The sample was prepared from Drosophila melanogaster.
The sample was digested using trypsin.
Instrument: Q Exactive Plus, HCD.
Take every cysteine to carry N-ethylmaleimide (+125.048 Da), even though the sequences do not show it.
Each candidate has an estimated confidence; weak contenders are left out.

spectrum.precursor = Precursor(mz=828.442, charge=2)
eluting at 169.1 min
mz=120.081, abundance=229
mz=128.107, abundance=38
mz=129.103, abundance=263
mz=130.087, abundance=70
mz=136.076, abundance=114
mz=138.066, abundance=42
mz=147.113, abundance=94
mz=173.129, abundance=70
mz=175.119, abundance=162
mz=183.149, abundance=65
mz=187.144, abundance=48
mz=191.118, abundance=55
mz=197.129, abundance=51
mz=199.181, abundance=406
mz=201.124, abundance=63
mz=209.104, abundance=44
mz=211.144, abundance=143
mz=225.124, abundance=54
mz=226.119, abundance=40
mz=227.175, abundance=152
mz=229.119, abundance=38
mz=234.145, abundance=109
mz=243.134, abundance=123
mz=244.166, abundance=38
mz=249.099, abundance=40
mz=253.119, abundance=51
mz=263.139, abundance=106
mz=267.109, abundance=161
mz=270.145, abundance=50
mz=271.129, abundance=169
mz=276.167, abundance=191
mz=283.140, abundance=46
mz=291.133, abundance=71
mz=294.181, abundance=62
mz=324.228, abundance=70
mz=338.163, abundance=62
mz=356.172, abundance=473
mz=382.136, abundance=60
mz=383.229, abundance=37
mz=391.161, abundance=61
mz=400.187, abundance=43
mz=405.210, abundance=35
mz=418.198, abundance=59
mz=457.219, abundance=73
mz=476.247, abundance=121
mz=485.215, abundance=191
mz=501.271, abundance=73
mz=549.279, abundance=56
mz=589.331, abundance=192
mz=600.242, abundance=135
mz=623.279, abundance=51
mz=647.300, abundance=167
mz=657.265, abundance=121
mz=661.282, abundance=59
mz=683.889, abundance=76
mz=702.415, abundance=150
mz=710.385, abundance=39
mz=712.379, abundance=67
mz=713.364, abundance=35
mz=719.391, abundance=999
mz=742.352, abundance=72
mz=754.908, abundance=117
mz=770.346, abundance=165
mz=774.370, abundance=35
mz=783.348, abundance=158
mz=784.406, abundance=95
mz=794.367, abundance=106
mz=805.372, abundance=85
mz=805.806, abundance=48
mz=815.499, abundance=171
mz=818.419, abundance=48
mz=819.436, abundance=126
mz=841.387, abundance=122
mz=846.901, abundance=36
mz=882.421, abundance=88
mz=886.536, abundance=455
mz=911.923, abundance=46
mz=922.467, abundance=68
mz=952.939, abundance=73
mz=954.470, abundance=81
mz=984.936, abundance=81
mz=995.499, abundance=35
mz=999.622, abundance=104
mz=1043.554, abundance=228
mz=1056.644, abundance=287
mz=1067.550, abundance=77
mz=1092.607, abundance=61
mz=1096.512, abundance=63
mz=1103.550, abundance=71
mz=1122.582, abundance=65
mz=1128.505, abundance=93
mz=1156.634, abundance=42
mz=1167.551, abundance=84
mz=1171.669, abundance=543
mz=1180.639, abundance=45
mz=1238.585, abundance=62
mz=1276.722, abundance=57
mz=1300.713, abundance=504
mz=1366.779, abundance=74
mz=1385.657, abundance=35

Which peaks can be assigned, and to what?
imm. F 120.081
y1 175.119
a2 191.118
int. LI-CO 199.181
int. AH 209.104
int. LI 227.175
int. HE-H2O 249.099
int. HE 267.109
y2 276.167
b3-H2O 338.163
b3 356.172
int. HEN[Deamidated] 382.136
y3 405.210
a4 457.219
y4 476.247
b4 485.215
y5 589.331
b5 600.242
b6 657.265
y6 702.415
y13-H2O 2+ 710.385
y13 2+ 719.391
a7 742.352
y14 2+ 754.908
b7 770.346
y7 815.499
precursor-H2O 2+ 819.436
b8 841.387
y8 886.536
b9 954.470
y9 999.622
y10 1056.644
b10 1067.550
y11 1171.669
b11 1180.639
y12 1300.713

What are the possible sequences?
FAHEN[Deamidated]GIALIIAETR (near certain, 99%)

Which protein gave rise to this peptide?
E1 ubiquitin-activating enzyme (Uba1, Q8T0L3), residues 323 to 337.

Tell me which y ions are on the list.
y1, y2, y3, y4, y5, y6, y7, y8, y9, y10, y11, y12, y13 and y14.

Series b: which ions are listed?
b3, b4, b5, b6, b7, b8, b9, b10 and b11.